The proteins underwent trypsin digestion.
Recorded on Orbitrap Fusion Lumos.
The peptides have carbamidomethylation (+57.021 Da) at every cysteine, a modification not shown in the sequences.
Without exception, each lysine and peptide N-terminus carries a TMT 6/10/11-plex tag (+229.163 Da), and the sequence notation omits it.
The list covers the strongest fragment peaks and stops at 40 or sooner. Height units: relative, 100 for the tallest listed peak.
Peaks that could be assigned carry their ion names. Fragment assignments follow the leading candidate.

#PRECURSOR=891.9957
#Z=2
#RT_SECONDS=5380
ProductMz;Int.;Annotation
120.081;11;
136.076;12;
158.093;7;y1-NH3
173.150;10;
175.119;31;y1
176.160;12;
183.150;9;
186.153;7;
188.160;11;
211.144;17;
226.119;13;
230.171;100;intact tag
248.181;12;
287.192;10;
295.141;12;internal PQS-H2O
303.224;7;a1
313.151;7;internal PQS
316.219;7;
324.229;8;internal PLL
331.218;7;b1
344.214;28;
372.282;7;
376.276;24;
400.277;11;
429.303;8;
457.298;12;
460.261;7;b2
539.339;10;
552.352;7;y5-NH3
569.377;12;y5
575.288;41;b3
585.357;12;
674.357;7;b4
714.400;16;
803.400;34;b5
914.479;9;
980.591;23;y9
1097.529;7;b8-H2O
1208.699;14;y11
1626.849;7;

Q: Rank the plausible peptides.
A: TEDVEPQSVPLLAR, very high

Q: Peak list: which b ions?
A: b1, b2, b3, b4 and b5.

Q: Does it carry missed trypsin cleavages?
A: Count: 0.

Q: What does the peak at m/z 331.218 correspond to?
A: The peak at m/z 331.218 belongs to b1, i.e. the first residue (T), charge 1+.

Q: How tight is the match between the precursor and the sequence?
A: The computed m/z is 891.9936; the error is therefore +2.4 ppm.